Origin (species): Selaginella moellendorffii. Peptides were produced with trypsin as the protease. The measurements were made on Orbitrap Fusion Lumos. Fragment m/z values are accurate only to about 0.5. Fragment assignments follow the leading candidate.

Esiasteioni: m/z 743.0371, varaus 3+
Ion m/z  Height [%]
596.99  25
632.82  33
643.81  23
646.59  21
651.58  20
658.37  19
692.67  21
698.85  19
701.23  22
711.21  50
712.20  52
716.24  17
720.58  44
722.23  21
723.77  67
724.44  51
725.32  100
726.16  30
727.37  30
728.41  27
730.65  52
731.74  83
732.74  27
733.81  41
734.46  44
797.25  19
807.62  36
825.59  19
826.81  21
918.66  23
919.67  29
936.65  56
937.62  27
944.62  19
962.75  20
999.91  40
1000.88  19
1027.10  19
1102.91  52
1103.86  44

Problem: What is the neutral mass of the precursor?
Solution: Result 2226.089 Da; calc: (m/z − 1.00728) × 3.

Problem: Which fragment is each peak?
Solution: b10^2 = 596.99; b11^2 = 646.59; b12^2 = 711.21; y6 = 720.58; y14^2 = 797.25; y7 = 807.62; y8 = 936.65; y8 13C = 937.62; b17^2 = 962.75; b18^2 = 1027.10

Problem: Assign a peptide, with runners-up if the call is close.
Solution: DKIDYLLAM[Oxidation]LVESSNQSER
P(correct): 99%
Competing matches: none

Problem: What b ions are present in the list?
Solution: b10, b11, b12, b17 and b18.

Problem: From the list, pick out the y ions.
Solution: y6, y7, y8 and y14.

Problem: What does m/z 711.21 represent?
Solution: That's b12^2 at m/z 711.21, in other words the first 12 residues (DKIDYLLAMLVE), charge 2+.